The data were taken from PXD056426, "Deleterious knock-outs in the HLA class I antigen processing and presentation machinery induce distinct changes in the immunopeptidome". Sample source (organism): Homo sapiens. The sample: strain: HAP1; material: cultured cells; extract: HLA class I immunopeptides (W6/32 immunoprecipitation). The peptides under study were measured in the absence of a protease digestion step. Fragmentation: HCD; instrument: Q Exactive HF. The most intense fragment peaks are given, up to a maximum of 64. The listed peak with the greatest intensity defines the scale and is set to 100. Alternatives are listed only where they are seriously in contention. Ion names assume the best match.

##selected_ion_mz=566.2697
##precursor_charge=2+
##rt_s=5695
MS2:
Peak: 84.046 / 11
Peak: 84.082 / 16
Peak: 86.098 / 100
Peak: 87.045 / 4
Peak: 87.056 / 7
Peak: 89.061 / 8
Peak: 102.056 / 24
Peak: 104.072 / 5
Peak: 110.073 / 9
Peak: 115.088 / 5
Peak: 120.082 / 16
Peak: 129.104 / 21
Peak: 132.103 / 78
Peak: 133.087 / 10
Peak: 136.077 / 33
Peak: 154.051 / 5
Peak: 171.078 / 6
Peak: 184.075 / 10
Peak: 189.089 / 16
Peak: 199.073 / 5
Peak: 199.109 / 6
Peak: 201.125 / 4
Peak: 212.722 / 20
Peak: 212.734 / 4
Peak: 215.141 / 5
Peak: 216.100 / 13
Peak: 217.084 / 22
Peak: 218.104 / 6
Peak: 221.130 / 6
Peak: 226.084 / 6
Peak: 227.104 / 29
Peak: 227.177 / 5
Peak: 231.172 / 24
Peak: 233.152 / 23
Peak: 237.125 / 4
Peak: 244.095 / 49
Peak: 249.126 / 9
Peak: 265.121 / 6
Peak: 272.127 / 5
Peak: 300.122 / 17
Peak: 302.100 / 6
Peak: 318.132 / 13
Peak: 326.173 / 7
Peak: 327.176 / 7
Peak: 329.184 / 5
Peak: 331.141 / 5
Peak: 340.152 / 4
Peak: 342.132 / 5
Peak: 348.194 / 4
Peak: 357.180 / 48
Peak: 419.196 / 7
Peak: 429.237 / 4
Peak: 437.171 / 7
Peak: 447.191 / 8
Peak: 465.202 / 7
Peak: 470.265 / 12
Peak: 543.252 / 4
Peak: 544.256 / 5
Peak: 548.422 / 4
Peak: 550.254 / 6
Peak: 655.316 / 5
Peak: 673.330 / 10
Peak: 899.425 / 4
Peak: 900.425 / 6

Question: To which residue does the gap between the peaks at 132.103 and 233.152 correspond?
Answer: The residue matching the gap of 101.049 is threonine (T), residue mass 101.048.

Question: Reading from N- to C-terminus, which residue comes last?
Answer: L/I, that is, leucine or isoleucine.

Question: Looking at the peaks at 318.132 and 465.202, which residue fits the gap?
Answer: Here the gap is 147.070, a match for phenylalanine (F) with its residue mass of 147.068.

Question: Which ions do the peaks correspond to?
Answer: imm(L/I) at 86.098 | y1 at 132.103 | imm(Y) at 136.077 | imm(E) at 102.056 | y2 at 233.152 | b2 at 217.084 | b3-H2O at 300.122 | imm(F) at 120.082 | a2 at 189.089 | b3 at 318.132 | imm(E-H2O) at 84.046 | TF internal at 249.126 | b4-H2O at 447.191 | FVGD internal at 419.196 | b4 at 465.202 | GDYT internal at 437.171 | YT internal at 265.121 | TF-CO internal at 221.130 | y5-H2O at 550.254 | b2-H2O at 199.073 | y2-H2O at 215.141 | VGD internal at 272.127 | TFV internal at 348.194 | YT-CO internal at 237.125

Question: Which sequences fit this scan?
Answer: SETFVGDYTL
Posterior probability: 0.99
Alternative assignments: none

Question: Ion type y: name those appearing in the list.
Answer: y1 and y2.